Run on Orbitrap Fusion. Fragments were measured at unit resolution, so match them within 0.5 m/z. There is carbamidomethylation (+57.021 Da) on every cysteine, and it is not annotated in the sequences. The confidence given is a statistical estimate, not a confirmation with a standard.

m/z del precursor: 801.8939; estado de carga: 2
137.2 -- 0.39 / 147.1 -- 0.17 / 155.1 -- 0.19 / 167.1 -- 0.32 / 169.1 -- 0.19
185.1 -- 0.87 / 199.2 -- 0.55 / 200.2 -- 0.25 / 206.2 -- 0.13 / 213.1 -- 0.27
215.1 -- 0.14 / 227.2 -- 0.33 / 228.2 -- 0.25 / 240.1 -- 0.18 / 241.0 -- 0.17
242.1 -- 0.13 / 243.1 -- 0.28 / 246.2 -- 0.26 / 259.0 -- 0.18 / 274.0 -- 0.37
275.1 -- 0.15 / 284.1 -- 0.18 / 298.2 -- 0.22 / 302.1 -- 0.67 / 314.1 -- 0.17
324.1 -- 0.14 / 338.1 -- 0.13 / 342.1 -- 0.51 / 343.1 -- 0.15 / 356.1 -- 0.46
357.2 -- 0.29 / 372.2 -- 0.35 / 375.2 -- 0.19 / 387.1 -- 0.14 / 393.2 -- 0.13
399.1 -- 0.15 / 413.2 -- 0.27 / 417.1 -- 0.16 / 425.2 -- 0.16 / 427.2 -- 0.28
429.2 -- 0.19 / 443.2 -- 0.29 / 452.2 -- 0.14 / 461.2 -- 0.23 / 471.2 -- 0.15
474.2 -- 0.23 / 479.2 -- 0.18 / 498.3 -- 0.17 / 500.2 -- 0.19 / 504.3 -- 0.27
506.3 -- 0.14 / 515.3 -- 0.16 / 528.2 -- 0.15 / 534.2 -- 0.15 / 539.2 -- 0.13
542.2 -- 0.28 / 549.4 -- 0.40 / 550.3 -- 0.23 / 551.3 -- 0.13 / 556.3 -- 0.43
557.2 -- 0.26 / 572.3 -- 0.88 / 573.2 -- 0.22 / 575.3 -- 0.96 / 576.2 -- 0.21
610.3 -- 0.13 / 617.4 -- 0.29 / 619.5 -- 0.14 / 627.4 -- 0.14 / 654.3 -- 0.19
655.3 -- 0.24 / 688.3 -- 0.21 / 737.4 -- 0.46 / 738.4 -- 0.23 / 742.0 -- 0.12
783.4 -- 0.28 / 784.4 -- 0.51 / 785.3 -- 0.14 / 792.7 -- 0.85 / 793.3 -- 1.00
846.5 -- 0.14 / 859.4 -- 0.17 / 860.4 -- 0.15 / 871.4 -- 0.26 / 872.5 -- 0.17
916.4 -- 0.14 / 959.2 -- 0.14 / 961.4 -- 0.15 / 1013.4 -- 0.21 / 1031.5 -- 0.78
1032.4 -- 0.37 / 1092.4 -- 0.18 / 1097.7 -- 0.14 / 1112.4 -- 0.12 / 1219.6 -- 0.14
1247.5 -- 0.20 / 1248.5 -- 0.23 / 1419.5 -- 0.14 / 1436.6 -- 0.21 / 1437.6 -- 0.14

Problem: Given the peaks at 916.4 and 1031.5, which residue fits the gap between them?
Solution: Here the gap is 115.1, a match for aspartate (D) with its residue mass of 115.0.

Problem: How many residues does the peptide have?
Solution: Number of residues: 14.

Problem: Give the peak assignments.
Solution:
185.1 y1
356.1 y3
572.3 y5
1112.4 y9
1436.6 y13
654.3 b6
916.4 b8
1031.5 b9
1247.5 b11
167.1 y1-H2O
338.1 y3-H2O
206.2 b2-H2O
474.2 b5-NH3
1013.4 b9-H2O
793.3 precursor-H2O++
573.2 y5 M+1
1032.4 b9 M+1
1437.6 y13 M+1

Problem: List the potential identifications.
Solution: R[+10.0083]GPGLYYVDSEGNR[+10.0083]
Chance of being right: 99%
Next best: none

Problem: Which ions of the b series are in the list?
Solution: b6, b8, b9 and b11.

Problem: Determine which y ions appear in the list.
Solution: y1, y3, y5, y9 and y13.